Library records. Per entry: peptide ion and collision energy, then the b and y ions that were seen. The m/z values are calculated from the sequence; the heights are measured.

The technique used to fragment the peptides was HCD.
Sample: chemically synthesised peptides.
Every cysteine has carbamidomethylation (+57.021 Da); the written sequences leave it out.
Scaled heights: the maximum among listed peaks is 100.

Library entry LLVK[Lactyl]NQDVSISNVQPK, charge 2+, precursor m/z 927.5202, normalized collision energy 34
• 147.1128: 35 (y1)
• 227.1754: 100 (b2)
• 244.1656: 81 (y2)
• 326.2438: 16 (b3)
• 372.2242: 21 (y3)
• 471.2926: 11 (y4)
• 526.3599: 9 (b4)
• 585.3355: 13 (y5)
• 640.4028: 8 (b5)
• 672.3675: 63 (y6)
• 764.9019: 6 (y13 2+)
• 768.4614: 6 (b6)
• 785.4516: 22 (y7)
• 872.4836: 82 (y8)
• 883.4883: 8 (b7)
• 971.5520: 41 (y9)
• 1069.5887: 7 (b9)
• 1086.5790: 66 (y10)
• 1214.6376: 35 (y11)
• 1328.6804: 77 (y12)
• 1528.7965: 20 (y13)
• 1627.8650: 10 (y14)

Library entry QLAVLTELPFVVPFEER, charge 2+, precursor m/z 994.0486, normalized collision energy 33
• 175.1190: 11 (y1)
• 242.1499: 23 (b2)
• 304.1616: 12 (y2)
• 313.1870: 31 (b3)
• 412.2554: 11 (b4)
• 433.2041: 1 (y3)
• 525.3395: 2 (b5)
• 580.2725: 1 (y4)
• 626.3872: 1 (b6)
• 677.3253: 30 (y5)
• 755.4298: 3 (b7)
• 776.3937: 10 (y6)
• 868.5139: 1 (b8)
• 875.4622: 4 (y7)
• 1022.5306: 4 (y8)
• 1119.5834: 100 (y9)
• 1232.6674: 24 (y10)
• 1361.7100: 14 (y11)
• 1462.7577: 30 (y12)
• 1575.8417: 19 (y13)
• 1674.9102: 6 (y14)
• 1745.9473: 5 (y15)

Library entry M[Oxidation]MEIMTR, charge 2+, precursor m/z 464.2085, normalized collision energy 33
• 175.1190: 38 (y1)
• 276.1666: 17 (y2)
• 279.0832: 20 (b2)
• 407.2071: 51 (y3)
• 408.1258: 17 (b3)
• 520.2912: 85 (y4)
• 521.2098: 1 (b4)
• 649.3338: 100 (y5)
• 780.3743: 36 (y6)

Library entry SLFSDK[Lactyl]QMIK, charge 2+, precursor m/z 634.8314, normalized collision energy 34
• 147.1128: 35 (y1)
• 201.1234: 59 (b2)
• 260.1969: 13 (y2)
• 348.1918: 5 (b3)
• 391.2374: 20 (y3)
• 519.2960: 14 (y4)
• 534.7733: 8 (y8 2+)
• 550.2507: 6 (b5)
• 719.4120: 27 (y5)
• 834.4390: 36 (y6)
• 921.4710: 100 (y7)
• 1068.5394: 87 (y8)

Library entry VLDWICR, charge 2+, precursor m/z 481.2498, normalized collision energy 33
• 175.1190: 16 (y1)
• 213.1598: 12 (b2)
• 317.6601: 1 (y4 2+)
• 328.1867: 5 (b3)
• 335.1496: 8 (y2)
• 448.2337: 17 (y3)
• 634.3130: 51 (y4)
• 749.3399: 100 (y5)
• 862.4240: 25 (y6)

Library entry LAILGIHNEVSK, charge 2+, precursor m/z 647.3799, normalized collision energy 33
• 147.1128: 8 (y1)
• 185.1284: 50 (b2)
• 234.1448: 21 (y2)
• 298.2125: 44 (b3)
• 333.2133: 5 (y3)
• 357.1825: 5 (y6 2+)
• 411.2966: 1 (b4)
• 413.7245: 2 (y7 2+)
• 442.2352: 15 (y8 2+)
• 462.2558: 4 (y4)
• 468.3181: 8 (b5)
• 498.7773: 36 (y9 2+)
• 555.3193: 24 (y10 2+)
• 574.3271: 3 (b11 2+)
• 576.2988: 18 (y5)
• 581.4021: 1 (b6)
• 590.8379: 14 (y11 2+)
• 713.3577: 43 (y6)
• 718.4610: 3 (b7)
• 826.4418: 15 (y7)
• 832.5040: 2 (b8)
• 883.4632: 100 (y8)
• 961.5466: 8 (b9)
• 996.5472: 60 (y9)
• 1060.6150: 7 (b10)
• 1109.6313: 16 (y10)
• 1147.6470: 2 (b11)
• 1180.6685: 4 (y11)